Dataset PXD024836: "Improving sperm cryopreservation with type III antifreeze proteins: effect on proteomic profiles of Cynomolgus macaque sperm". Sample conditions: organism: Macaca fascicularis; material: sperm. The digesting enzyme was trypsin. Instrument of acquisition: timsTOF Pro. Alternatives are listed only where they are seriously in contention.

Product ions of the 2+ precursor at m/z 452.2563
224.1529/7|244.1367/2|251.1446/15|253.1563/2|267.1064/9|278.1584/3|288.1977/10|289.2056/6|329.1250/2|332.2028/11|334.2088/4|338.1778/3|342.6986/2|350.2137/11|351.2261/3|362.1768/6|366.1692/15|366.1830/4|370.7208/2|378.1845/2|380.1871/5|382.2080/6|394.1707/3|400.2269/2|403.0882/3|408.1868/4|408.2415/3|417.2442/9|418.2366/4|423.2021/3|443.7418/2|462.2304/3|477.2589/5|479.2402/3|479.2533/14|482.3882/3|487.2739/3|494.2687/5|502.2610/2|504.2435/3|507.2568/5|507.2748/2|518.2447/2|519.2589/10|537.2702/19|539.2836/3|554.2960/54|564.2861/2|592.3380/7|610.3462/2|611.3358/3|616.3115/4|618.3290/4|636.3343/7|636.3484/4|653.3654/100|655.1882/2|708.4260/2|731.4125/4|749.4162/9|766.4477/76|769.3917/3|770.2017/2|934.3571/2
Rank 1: HLVHELR
Chance of being right: 99%
Not ruled out: none in contention
Chemical formula: C40H66N14O10
Theoretical neutral mass: 902.5086 Da
Intensity explained: 72%
Bonds covered: 5 of 6
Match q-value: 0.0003
Precursor neutral mass: 902.498 Da
Specificity: one end was not made by the enzyme
Residues whose order the peaks leave open: L6-R7
Ion assignments: {"b4²⁺": 244.1367, "b2": 251.1446, "int. HE": 267.1064, "y2": 288.1977, "b3-H2O": 332.2028, "b3": 350.2137, "int. HEL-H2O": 362.1768, "int. VHE": 366.1692, "int. HEL": 380.1871, "y3": 417.2442, "precursor-NH3²⁺": 443.7418, "int. LVHE": 479.2533, "b4": 487.2739, "y4-NH3": 537.2702, "y4": 554.2960, "b5": 616.3115, "y5-NH3": 636.3343, "y5": 653.3654, "y6-NH3": 749.4162, "y6": 766.4477}